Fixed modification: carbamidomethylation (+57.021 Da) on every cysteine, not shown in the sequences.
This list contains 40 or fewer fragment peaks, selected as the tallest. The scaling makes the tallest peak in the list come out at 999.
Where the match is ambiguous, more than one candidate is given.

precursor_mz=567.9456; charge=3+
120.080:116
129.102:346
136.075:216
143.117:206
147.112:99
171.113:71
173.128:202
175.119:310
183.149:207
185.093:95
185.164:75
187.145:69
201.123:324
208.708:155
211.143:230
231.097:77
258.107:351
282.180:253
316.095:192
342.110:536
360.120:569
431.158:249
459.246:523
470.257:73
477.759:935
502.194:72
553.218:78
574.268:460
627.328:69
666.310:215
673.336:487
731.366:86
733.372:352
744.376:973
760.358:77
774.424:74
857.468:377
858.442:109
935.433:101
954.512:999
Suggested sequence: ETM[Oxidation]AADLPLAVDHFR
How sure: 99%
Competing matches: none in contention
Modifications: oxidation on M3
Error: -2.5 ppm
Intensity explained: 68%
Cleavages seen: 9 of 14
Residues the ladder does not order: E1-T2, M3-A4, A5-L7, H13-F14
What each peak is:
120.080	imm. F
143.117	internal AV-CO
171.113	internal AV
175.119	y1
183.149	internal LP-CO
211.143	internal LP
231.097	b2
258.107	internal AAD
282.180	internal PLA
360.120	b3-H2O
431.158	b4-H2O
459.246	y3
477.759	y8++
502.194	b5-H2O
574.268	y4
627.328	y11++
673.336	y5
744.376	y6
857.468	y7
954.512	y8

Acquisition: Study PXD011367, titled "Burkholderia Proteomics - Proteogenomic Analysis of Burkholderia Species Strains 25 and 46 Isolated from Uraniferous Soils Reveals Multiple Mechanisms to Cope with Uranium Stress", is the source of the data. The sample originates from Burkholderia sp. H5.7(2011). Sample conditions: strain: SRS-46; genome: SAMN08567954; material: cells; treatment: untreated (no uranium); dose: 0 µM uranium; time: 1 day; medium: 4 M medium with 0.04% yeast extract. The proteins were cleaved with trypsin. Spectrometer: Q Exactive.